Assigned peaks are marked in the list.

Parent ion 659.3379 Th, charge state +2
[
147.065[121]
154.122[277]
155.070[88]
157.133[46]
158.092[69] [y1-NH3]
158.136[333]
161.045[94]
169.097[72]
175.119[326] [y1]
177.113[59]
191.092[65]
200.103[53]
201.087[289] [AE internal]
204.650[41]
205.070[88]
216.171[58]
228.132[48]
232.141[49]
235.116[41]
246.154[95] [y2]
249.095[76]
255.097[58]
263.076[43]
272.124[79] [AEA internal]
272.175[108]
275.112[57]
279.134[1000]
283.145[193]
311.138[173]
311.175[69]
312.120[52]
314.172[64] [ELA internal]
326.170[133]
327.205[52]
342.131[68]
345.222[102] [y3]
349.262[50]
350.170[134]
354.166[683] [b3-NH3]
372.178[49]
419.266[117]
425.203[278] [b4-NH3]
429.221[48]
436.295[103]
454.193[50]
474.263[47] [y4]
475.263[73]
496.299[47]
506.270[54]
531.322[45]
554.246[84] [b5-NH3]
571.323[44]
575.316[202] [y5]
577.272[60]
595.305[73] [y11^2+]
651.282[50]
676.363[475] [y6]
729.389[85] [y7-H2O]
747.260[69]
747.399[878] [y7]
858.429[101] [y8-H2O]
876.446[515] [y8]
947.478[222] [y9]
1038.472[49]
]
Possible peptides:
* QELAEATTEVAR: high
Mods: none; Molecular formula: C54H92N16O22; Mass error: +3.1 ppm; Explained intensity: 50%; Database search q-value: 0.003; Protein: 26S proteasome non-ATPase regulatory subunit 2 homolog (CHLRE_16g676197v5, A0A2K3CVU3); Protein's organism: Chlamydomonas reinhardtii; Measured neutral mass: 1316.661 Da; Residues the ladder does not order: E2-L3

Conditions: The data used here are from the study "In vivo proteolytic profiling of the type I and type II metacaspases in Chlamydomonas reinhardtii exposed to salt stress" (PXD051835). The sample was obtained from Chlamydomonas reinhardtii. The study maps in vivo protease substrates of the two metacaspases (type I and type II) of the green alga Chlamydomonas reinhardtii under standard conditions and salt stress. Wild type and each metacaspase mutant were differentially labelled at protein N-termini, mixed 1:1, and N-terminal peptides enriched, giving four mixed samples (two mutants by two conditions). Conditions of this sample: material: cells; extract: N-terminal peptides enriched by strong cation exchange; mix: wild type (light label) and metacaspase mutant (heavy label). Proteolysis was carried out with trypsin. Acquisition details: instrument Q Exactive HF, fragmentation HCD.